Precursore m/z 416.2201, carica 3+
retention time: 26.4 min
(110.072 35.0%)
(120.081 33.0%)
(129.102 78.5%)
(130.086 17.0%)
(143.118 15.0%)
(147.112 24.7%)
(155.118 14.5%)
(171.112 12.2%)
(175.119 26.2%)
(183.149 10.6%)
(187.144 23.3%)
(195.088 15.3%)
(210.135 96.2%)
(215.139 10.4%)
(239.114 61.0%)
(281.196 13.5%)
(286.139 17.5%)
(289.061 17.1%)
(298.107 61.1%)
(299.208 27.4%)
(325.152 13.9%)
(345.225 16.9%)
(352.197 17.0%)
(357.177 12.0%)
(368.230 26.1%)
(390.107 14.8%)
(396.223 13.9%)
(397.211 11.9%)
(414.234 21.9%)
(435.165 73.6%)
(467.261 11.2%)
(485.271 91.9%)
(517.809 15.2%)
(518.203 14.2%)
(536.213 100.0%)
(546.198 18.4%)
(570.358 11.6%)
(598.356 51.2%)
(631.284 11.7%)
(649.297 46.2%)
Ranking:
  KAVDALLTHC(triox)K, 90%
Molecular formula: C52H91N15O18S | Calculated monoisotopic mass: 1245.6387 Da | Precursor error: -0.2 ppm | Intensity explained: 77% | Backbone bonds with an ion: 8 of 10 | Source protein: Ribosomal L1 domain-containing protein 1 (RSL1D1, O76021) | Protein positions: 38-48 | Protein's organism: Homo sapiens | Precursor neutral mass: 1245.638 Da | Order not fixed by the main ion series: K1-V3
Fragment matches:
(110.072 35.0%) "immonium H"
(120.081 33.0%) "none"
(129.102 78.5%) "y(1)-H2O"
(130.086 17.0%) "y(1)-NH3"
(143.118 15.0%) "internal AV-CO"
(147.112 24.7%) "y(1)"
(155.118 14.5%) "none"
(171.112 12.2%) "internal AV"
(175.119 26.2%) "none"
(183.149 10.6%) "none"
(187.144 23.3%) "internal LT-CO"
(195.088 15.3%) "none"
(210.135 96.2%) "none"
(215.139 10.4%) "internal LT"
(239.114 61.0%) "internal TH"
(281.196 13.5%) "b(3)-H2O"
(286.139 17.5%) "internal AVD"
(289.061 17.1%) "internal HC(triox)"
(298.107 61.1%) "y(2)"
(299.208 27.4%) "b(3)"
(325.152 13.9%) "y(5)++"
(345.225 16.9%) "none"
(352.197 17.0%) "internal LTH"
(357.177 12.0%) "internal AVDA"
(368.230 26.1%) "none"
(390.107 14.8%) "internal THC(triox)"
(396.223 13.9%) "b(4)-H2O"
(397.211 11.9%) "b(4)-NH3"
(414.234 21.9%) "b(4)"
(435.165 73.6%) "y(3)"
(467.261 11.2%) "b(5)-H2O"
(485.271 91.9%) "b(5)"
(517.809 15.2%) "none"
(518.203 14.2%) "y(4)-H2O"
(536.213 100.0%) "y(4)"
(546.198 18.4%) "none"
(570.358 11.6%) "a(6)"
(598.356 51.2%) "b(6)"
(631.284 11.7%) "y(5)-H2O"
(649.297 46.2%) "y(5)"

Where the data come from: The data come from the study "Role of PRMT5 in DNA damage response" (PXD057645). The analysed material came from Homo sapiens. Digestion was done with trypsin. Fragmentation was carried out by HCD, with Orbitrap Exploris 240 as the instrument.